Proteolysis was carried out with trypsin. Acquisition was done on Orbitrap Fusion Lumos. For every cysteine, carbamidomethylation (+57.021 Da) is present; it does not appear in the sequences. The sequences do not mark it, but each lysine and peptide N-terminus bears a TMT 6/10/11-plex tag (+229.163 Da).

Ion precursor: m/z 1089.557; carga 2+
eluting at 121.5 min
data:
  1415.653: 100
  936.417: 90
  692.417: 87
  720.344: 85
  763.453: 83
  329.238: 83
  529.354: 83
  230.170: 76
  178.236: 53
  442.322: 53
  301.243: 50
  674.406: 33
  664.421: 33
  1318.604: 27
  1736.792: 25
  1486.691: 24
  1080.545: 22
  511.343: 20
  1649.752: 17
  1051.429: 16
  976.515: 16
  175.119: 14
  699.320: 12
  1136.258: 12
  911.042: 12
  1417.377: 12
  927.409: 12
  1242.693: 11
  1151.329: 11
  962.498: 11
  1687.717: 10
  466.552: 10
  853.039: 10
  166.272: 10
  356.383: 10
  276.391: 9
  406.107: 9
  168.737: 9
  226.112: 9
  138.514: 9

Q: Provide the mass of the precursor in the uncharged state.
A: The m/z less the proton mass (1.00728), all multiplied by 2, is 2177.099 Da.

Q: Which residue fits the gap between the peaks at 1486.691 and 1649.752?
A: A difference of 163.061 is observed; it matches tyrosine (Y), residue mass 163.063.

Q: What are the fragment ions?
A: 1415.653 y13, 936.417 y8, 692.417 b4, 720.344 y6, 763.453 b5, 329.238 b1, 529.354 b3, 230.170 cleaved tag, 442.322 b2, 301.243 a1, 674.406 b4-H2O, 664.421 a4, 1318.604 y12, 1736.792 y16, 1486.691 y14, 1080.545 parent-H2O²⁺, 511.343 b3-H2O, 1649.752 y15, 175.119 y1, 699.320 y13-H2O²⁺, 1242.693 b10

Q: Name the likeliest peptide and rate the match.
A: VLSYAPGPLDTDMQQSAR [99%]

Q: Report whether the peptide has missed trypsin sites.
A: Count: 0.

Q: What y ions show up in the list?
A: y1, y6, y8, y12, y13, y14, y15 and y16.